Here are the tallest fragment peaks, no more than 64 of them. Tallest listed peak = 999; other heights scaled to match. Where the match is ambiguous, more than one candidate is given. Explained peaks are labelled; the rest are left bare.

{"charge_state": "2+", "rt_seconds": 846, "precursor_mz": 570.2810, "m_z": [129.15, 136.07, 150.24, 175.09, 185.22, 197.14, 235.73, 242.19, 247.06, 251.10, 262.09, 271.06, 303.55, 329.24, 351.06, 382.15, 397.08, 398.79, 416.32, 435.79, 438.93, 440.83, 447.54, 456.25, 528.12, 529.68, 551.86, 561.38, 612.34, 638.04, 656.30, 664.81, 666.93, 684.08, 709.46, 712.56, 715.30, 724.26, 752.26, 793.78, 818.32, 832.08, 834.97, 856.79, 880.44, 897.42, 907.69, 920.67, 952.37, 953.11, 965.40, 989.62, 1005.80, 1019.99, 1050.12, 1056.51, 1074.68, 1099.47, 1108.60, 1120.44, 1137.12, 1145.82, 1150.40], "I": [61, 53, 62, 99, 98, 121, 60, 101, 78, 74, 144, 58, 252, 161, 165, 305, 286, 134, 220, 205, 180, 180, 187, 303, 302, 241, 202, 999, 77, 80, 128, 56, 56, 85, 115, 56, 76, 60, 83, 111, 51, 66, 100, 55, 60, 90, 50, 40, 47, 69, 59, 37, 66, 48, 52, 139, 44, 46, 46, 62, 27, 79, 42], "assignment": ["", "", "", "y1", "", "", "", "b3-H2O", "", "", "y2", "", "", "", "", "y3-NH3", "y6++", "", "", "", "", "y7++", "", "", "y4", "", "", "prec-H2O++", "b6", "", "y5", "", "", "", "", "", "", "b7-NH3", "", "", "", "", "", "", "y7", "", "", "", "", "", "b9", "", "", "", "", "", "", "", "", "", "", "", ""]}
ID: STASHKEHSR
Confidence: firm
PTMs: none
Elemental formula: C45H74N18O17
Theoretical neutral mass: 1138.5479 Da
Error: -0.4 ppm
Matched intensity: 36%
Neutral mass: 1138.547 Da
Stretches of unproven order: S1-A3, E7-H8

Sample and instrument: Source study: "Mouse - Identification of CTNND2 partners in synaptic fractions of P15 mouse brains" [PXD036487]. Species: Mus musculus. Conditions of this sample: strain: Swiss; material: brain synaptic membrane fraction; time: postnatal day 15. The peptides come from proteins digested with trypsin. The fragmentation method was HCD, and the measurements were made on Orbitrap Fusion. MS2 resolution: low (0.5 m/z tolerance).